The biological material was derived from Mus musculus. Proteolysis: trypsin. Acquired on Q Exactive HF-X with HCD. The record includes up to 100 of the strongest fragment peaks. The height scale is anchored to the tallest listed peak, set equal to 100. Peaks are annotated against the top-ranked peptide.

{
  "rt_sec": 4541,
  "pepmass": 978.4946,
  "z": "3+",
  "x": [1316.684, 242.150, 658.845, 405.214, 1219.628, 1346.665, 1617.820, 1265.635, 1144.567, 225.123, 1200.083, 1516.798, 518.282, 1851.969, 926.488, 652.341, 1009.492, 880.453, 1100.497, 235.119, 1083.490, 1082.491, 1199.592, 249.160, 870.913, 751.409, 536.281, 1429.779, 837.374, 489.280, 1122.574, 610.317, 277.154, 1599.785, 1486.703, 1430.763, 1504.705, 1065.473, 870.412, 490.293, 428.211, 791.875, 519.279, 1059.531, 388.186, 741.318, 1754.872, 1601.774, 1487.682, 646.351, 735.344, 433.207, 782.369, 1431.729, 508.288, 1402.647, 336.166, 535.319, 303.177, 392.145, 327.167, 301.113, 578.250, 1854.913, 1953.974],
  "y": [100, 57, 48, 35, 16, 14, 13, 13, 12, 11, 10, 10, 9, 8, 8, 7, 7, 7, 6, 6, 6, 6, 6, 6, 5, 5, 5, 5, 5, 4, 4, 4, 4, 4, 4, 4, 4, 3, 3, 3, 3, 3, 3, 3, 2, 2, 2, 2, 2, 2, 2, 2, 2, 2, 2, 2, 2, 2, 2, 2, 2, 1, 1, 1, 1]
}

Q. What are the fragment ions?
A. 303.177 is y2, 489.280 is y4, 652.341 is y5, 751.409 is y6, 880.453 is y7, 1009.492 is y8, 1122.574 is y9, 1219.628 is y10, 610.317 is y10^2, 1316.684 is y11, 658.845 is y11^2, 1429.779 is y12, 1516.798 is y13, 1851.969 is y16, 926.488 is y16^2, 1144.567 is y20^2, 1346.665 is y23^2, 242.150 is b2, 405.214 is b3, 646.351 is b5, 1504.705 is b13, 1199.592 is y21-H2O^2, 1200.083 is y21-NH3^2, 225.123 is b2-NH3, 388.186 is b3-NH3, 1486.703 is b13-H2O, 1487.682 is b13-NH3, 1599.785 is b14-H2O, 235.119 is int(PH), 249.160 is int(YL-CO), 277.154 is int(YL), 301.113 is int(QGD), 336.166 is int(TPH), 536.281 is int(PHTSI)

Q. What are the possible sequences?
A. LQYLQGDYTPHTSIPPLEEVYSVQR
Confidence: very high, 99%

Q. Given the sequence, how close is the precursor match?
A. m/z calculated: 978.4942. Resulting error: +0.4 ppm.

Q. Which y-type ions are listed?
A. y2, y4, y5, y6, y7, y8, y9, y10, y11, y12, y13, y16, y20 and y23.

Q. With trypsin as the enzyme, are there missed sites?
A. None were missed.

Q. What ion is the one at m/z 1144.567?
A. It is y20^2 at m/z 1144.567: the last 20 residues (GDYTPHTSIPPLEEVYSVQR), charge 2+.